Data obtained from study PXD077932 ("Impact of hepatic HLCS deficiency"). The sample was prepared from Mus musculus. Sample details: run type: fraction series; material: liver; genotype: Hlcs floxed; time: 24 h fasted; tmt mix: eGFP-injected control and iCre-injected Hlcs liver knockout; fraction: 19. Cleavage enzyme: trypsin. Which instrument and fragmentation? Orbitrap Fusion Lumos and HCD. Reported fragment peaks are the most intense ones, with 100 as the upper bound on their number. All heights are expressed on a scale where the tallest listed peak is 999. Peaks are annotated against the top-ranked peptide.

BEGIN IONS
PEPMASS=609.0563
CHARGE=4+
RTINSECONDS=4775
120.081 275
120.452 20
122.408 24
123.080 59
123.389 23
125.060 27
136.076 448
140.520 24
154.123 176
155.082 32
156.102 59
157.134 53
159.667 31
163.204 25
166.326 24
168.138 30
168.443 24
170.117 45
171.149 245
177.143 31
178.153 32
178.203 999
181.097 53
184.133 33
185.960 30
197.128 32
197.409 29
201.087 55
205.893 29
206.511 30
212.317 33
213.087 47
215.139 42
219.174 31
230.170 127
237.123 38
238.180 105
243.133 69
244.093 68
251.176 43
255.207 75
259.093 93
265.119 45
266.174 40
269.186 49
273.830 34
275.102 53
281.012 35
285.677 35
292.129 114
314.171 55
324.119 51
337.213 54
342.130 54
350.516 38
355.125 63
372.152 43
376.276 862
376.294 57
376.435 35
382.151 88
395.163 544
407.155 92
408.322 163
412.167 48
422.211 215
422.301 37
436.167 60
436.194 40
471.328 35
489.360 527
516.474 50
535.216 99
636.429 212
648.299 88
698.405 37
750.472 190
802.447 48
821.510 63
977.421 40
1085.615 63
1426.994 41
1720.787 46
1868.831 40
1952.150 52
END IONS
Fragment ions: {"376.28": "y1", "489.36": "y2", "136.08": "imm. Y", "120.08": "imm. F", "636.43": "y3", "750.47": "y4", "230.17": "intact tag", "292.13": "b2", "535.22": "b4", "407.16": "b3", "648.30": "b5", "821.51": "y5", "1085.62": "y7", "314.17": "internal LEA", "275.10": "b2-NH3", "372.15": "internal QDQ", "977.42": "b8"}
Best hit: YQDQLEAEIEETYANFIK(tmt) [firm]
Modifications: a TMT 6/10/11-plex tag on K18
Chemical formula: C107[13C]4H166N23[15N]O37
Calculated mass: 2432.1950 Da
Precursor error: +0.4 ppm
Matched intensity: 40%
Cleavages seen: 11 of 17
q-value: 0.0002
Protein's organism: Mus musculus
Measured neutral mass: 2432.196 Da